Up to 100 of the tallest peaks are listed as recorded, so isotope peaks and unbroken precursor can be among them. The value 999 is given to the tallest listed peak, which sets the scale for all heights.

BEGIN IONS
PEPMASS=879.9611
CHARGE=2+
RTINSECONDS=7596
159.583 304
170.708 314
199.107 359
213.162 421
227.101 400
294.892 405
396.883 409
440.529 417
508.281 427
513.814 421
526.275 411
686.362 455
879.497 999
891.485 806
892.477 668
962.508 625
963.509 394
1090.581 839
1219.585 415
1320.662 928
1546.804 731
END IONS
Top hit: VIPETEQAGVLNWFR, strong
PTMs: none
Elemental formula: C81H123N21O23
Theoretical neutral mass: 1757.9101 Da
Precursor error: -1.4 ppm
Cleavages seen: 5 of 14
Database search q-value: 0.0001
Protein match: Molybdate-anion transporter (MFSD5, Q6N075)
Location: 368-382
Protein's organism: Homo sapiens
Precursor neutral mass: 1757.908 Da
Residues the ladder does not order: V1-I2, P3-E4, T5-E6, G9-R15
Peaks accounted for:
b2: 213.162
y7: 891.485
y8: 962.508
y8 isotope: 963.509
y9: 1090.581
y11: 1320.662

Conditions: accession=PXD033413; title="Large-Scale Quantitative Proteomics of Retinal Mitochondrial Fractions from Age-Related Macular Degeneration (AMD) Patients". The sample originates from Homo sapiens. The sample: material: retinal pigment epithelium, organelle-enriched fraction; clinical group: early AMD (Minnesota Grading System stage 2). The peptides come from proteins digested with trypsin. The instrument used was Orbitrap Fusion Lumos.